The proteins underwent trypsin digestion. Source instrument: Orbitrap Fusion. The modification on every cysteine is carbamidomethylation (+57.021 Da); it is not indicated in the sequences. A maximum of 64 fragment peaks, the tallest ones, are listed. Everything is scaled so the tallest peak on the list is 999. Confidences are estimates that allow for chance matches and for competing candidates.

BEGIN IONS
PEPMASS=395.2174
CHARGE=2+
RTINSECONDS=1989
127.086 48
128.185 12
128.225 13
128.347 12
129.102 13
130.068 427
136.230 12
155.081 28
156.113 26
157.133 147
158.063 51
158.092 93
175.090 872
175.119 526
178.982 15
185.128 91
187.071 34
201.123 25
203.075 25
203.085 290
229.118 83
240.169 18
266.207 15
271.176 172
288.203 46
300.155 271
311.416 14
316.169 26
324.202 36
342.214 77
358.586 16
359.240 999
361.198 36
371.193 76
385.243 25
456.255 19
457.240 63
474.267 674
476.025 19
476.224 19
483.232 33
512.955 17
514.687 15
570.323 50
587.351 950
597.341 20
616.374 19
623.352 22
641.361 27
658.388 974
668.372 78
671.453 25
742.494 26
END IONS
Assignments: 175.12: y1 +R, 288.20: y2 +L, 359.24: y3 +A, 474.27: y4 +D, 587.35: y5 +L, 658.39: y6 +A, 203.09: b2 +MA, 316.17: b3 +L, 158.09: y1-17, 271.18: y2-17, 342.21: y3-17, 456.26: y4-18, 457.24: y4-17, 570.32: y5-17, 641.36: y6-17, 175.09: a2, 157.13: internal AL-28, 185.13: internal AL, 187.07: internal DA, 201.12: internal LD-28, 229.12: internal LD, 300.16: internal ALD, 371.19: internal ALDA
Best match: MALDALR
Certainty: 99%
Elemental formula: C33H60N10O10S
Theoretical neutral mass: 788.4215 Da
Intensity explained: 85%
Bonds covered: 6 of 6
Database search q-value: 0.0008